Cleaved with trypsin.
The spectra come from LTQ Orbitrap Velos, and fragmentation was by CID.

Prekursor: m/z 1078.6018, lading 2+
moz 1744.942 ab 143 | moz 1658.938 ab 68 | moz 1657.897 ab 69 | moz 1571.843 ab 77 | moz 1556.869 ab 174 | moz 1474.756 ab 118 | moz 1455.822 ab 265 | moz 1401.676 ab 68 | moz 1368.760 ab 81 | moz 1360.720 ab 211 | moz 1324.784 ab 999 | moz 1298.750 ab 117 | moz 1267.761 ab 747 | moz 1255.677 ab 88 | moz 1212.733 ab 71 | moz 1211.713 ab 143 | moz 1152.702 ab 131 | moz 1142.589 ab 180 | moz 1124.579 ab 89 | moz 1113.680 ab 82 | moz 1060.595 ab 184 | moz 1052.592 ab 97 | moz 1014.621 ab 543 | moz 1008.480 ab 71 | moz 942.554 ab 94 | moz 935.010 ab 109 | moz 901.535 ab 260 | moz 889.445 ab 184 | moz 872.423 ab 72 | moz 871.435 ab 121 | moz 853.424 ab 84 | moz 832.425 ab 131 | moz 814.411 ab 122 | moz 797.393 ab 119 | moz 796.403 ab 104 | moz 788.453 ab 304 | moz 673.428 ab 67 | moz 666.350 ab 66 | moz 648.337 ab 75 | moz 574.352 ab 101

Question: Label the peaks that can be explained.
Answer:
  1324.784 y13
  1267.761 y12
  1014.621 y9
  788.453 y7
  1455.822 y14
  901.535 y8
  889.445 b9
  1142.589 b12
  1556.869 y15
  1744.942 y17
  1152.702 y11-H2O
  832.425 b8
  814.411 b8-H2O
  871.435 b9-H2O
  574.352 y5
  1124.579 b12-H2O
  1255.677 b13
  1113.680 y10
  1368.760 b14
  872.423 b9-NH3
  673.428 y6

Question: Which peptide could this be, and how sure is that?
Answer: QAVISTTMGPGVIIDVNSILK [near certain]

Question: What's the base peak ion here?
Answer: m/z 1324.784 is assigned as y13, that is, the last 13 residues (GPGVIIDVNSILK), charge 1+.

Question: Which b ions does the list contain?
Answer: b8, b9, b12, b13 and b14.

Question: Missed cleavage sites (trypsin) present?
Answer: Zero missed sites.